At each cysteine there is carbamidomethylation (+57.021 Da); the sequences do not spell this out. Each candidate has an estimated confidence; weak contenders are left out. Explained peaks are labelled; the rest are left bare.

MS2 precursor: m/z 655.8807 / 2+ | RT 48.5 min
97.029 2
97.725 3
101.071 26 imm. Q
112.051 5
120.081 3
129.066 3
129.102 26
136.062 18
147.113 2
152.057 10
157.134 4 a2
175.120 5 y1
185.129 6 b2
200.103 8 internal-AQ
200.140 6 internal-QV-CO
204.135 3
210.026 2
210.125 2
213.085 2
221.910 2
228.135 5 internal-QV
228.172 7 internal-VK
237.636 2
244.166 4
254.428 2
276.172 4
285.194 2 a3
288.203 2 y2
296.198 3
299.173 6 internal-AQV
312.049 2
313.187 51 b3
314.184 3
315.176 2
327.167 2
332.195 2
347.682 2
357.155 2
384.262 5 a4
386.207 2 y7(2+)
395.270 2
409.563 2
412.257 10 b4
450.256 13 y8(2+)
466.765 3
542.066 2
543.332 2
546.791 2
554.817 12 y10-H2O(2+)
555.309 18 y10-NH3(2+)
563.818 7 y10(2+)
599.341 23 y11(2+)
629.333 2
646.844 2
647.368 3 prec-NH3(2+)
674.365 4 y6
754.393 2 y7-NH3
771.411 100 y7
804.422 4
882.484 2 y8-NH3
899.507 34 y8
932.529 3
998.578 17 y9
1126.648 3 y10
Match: IAQVKPNNTGIR
Assignment confidence: 99%
Other possibilities: none
Chemical formula: C56H99N19O17 | Theoretical neutral mass: 1309.7466 Da | Share of listed intensity explained: 74% | Cleavages seen: 8 of 11 | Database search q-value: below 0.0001 | Stretches of unproven order: N7-G10

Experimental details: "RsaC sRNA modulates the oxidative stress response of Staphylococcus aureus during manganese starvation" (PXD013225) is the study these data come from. Origin (species): Staphylococcus aureus. Sample conditions: material: cytoplasmic proteins; method: label-free nanoLC-MS/MS. Digest: trypsin.